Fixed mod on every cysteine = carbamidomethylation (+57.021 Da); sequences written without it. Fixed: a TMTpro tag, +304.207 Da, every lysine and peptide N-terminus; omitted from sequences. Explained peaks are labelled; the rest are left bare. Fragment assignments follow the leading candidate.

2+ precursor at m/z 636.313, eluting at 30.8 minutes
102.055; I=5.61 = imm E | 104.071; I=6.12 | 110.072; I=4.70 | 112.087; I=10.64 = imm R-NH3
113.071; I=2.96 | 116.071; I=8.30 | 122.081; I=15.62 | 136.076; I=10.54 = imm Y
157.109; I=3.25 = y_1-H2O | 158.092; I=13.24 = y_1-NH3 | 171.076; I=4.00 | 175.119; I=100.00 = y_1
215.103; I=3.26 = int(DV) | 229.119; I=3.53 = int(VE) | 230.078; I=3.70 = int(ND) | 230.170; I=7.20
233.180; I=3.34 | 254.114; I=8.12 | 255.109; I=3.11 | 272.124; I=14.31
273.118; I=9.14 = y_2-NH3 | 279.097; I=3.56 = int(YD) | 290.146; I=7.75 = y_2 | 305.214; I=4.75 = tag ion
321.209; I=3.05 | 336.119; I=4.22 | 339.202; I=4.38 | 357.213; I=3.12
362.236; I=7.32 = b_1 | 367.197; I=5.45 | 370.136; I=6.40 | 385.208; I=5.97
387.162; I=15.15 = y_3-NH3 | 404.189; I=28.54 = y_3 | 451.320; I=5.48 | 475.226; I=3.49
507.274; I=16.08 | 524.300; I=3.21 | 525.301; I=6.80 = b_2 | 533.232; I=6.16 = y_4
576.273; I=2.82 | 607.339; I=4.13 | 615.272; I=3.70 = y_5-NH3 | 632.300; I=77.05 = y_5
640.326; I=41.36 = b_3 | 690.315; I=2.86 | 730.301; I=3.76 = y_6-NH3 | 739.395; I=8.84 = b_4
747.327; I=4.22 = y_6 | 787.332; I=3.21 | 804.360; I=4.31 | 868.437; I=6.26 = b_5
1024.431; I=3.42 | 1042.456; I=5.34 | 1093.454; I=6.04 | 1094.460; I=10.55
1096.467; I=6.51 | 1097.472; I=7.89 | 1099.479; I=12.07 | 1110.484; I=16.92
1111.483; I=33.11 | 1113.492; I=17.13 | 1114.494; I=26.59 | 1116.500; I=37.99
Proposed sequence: GYDVENDR, probability 99%
PTMs: only the fixed ones
Molecular formula: C47[13C]7H83N13[15N]2O20
Intensity explained: 53%
Cleavages seen: 7 of 7
Source protein: Alpha-actinin-4 (ACTN4, O43707)
Precursor neutral mass: 1270.611 Da
Peptide ends: one end was not made by the enzyme
Residues the ladder does not order: none

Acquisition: The material is from Homo sapiens. Recorded for this sample: strain: PC3; fraction: 17. Protein digestion was performed with trypsin. The instrument in this experiment was Q Exactive; ions were fragmented by HCD.